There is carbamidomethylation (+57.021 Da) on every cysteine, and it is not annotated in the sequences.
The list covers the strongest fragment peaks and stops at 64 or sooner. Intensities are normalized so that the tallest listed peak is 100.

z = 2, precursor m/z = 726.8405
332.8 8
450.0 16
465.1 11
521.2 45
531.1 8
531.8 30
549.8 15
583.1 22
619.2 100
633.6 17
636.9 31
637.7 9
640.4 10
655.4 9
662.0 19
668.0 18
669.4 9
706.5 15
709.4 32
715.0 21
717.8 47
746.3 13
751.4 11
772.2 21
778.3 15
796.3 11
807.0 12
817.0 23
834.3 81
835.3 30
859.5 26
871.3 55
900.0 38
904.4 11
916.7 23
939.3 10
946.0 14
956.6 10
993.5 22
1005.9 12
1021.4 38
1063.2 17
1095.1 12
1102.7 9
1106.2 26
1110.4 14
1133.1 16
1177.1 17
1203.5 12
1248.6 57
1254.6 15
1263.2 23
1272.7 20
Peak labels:
531.1 → y5
834.3 → y8 +SSE
619.2 → b6
993.5 → b10
1248.6 → b13 +LAA
521.2 → b6-H3PO4
904.4 → b9-H2O
717.8 → prec-H2O++
835.3 → y8 isotope
Proposed sequence: GIS(+79.97)PAISSEALAAW (probable)
Explained intensity: 33%
Backbone bonds with an ion: 4 of 13
Neutral mass: 1451.666 Da
Order not shown by the fragments: G1-I6, S7-E9, L11-A13

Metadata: The study asks which phosphorylation events depend on the kinase TAR1 in Chlamydomonas reinhardtii under photoautotrophic nitrogen-deficient conditions with air containing 5% CO2. Wild type, the tar1-1 mutant and a third line (C1, probably a complemented line) were sampled at 0, 0.5 and 6 h, with four replicates each, for phosphoproteomics. Recorded for this sample: organism: Chlamydomonas reinhardtii; material: cells; genotype: wild type; medium: photoautotrophic, nitrogen-deficient, air with 5% CO2. Protease: trypsin. Which instrument? LTQ Orbitrap. MS2 resolution: low (0.5 m/z tolerance).